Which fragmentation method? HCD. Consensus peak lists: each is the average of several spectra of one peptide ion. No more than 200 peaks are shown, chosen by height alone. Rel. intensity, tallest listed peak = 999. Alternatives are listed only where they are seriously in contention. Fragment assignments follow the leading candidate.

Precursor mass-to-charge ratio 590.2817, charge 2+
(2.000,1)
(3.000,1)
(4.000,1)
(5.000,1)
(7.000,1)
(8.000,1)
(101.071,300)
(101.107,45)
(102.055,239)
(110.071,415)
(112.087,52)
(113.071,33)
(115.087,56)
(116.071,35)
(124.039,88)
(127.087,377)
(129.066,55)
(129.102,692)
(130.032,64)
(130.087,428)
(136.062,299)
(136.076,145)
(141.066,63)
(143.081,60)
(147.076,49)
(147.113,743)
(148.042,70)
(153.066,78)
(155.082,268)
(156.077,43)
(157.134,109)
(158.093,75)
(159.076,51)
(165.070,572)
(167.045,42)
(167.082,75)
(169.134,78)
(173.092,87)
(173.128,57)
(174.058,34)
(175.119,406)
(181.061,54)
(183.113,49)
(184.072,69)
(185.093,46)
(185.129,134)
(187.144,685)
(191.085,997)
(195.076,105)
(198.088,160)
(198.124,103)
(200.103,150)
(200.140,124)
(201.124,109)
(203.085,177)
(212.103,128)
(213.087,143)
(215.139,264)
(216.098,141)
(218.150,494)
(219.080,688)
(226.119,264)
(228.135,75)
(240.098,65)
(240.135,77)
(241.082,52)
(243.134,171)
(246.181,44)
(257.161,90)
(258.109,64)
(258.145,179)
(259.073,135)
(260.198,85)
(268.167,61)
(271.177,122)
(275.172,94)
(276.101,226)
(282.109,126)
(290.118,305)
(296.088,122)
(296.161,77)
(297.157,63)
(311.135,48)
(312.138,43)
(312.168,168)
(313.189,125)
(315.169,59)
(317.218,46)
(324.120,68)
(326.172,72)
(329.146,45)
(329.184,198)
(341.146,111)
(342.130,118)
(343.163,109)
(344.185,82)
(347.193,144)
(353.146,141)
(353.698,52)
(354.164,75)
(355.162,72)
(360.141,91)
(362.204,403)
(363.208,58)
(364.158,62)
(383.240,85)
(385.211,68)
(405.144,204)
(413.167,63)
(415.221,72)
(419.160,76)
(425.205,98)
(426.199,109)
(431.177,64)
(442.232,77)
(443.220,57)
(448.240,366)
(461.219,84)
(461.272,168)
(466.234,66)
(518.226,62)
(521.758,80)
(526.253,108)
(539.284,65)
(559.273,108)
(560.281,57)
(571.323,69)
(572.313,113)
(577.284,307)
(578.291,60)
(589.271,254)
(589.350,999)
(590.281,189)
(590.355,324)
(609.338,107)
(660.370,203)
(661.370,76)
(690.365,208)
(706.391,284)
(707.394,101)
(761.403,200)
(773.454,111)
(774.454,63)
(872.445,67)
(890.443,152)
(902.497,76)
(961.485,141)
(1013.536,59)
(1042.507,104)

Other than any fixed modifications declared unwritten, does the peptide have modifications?
Yes, the peptide has oxidation on M1.

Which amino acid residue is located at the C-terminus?
That is lysine (K).

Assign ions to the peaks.
147.113 y1 +K, 218.150 y2 +A, 347.193 y3 +E, 448.240 y4 +T, 577.284 y5 +E, 690.365 y6 +I, 761.403 y7 +A, 890.443 y8 +E, 961.485 y9 +A, 219.080 b2 +M[Oxidation]A, 290.118 b3 +A, 419.160 b4 +E, 129.102 y1-H2O, 130.087 y1-NH3, 200.140 y2-H2O, 201.124 y2-NH3, 329.184 y3-H2O, 559.273 y5-H2O, 155.082 b2-CH4SO, 226.119 b3-CH4SO, 355.162 b4-CH4SO, 426.199 b5-CH4SO, 539.284 b6-CH4SO, 191.085 a2, 590.281 prec^2, 326.172 internal IET-H2O, 342.130 internal ETE-H2O, 343.163 internal AAEA, 344.185 internal IET, 360.141 internal ETE, 385.211 internal AEAI, 415.221 internal AIET, 431.177 internal ETEA, 443.220 internal EAIE, 101.107 K immonium, 102.055 E immonium, 560.281 y5-H2O M+1, 578.291 y5 M+1

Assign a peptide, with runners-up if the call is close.
M[Oxidation]AAEAIETEAK
Probability: 99%

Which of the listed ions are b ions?
b2, b3 and b4.

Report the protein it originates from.
PTS system fructose-specific EIIB'BC component (fruA, P20966), residues 121 to 131.

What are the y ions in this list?
y1, y2, y3, y4, y5, y6, y7, y8 and y9.